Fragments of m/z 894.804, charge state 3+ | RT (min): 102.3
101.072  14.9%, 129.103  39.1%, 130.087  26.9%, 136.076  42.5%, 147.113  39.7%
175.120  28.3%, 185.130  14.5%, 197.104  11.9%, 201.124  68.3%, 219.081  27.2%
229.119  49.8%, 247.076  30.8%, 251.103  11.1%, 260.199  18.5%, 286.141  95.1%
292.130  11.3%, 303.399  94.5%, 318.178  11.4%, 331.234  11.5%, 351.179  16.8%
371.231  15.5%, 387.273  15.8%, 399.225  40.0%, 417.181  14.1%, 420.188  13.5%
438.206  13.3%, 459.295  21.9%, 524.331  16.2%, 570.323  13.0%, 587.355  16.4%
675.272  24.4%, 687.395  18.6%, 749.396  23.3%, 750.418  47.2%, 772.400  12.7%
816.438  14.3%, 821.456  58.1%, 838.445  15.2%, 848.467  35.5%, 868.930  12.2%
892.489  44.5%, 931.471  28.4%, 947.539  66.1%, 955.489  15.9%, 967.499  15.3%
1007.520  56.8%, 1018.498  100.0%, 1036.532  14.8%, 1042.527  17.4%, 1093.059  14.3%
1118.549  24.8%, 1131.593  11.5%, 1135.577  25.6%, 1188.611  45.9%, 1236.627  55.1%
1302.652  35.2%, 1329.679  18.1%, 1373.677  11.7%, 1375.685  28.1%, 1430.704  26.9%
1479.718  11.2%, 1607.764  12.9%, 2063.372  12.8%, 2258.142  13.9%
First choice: DLGLVNHVVKQNETQDAAYQQALK
Confidence: 99%
Other contenders: none
Chemical formula: C116H188N34O39; Monoisotopic mass: 2681.3773 Da; Backbone bonds with an ion: 20 of 23; Source protein: SD19268p (Dmel\CG8778, A1Z934); Species: Drosophila melanogaster; Stretches of unproven order: D1-L2, N6-H7, N12-E13
Labelled peaks: 101.072 is imm Q, 129.103 is y1-H2O, 130.087 is y1-NH3, 136.076 is imm Y, 147.113 is y1, 185.130 is int. AL, 201.124 is a2, 229.119 is b2, 260.199 is y2, 286.141 is b3, 292.130 is int. YQ, 331.234 is y3, 351.179 is int. VNH, 371.231 is a4, 399.225 is b4, 420.188 is int. YQQ, 459.295 is y4, 570.323 is y5-NH3, 587.355 is y5, 749.396 is b7, 750.418 is y6, 821.456 is y7, 838.445 is b15++, 848.467 is b8, 892.489 is y8, 931.471 is b17++, 947.539 is b9, 967.499 is y17++, 1007.520 is y9, 1093.059 is y19++, 1118.549 is y10-NH3, 1135.577 is y10, 1236.627 is y11, 1479.718 is y13, 1607.764 is y14

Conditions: Sampled organism(s): Drosophila melanogaster. The digestion used trypsin. Peptide fragmentation: HCD.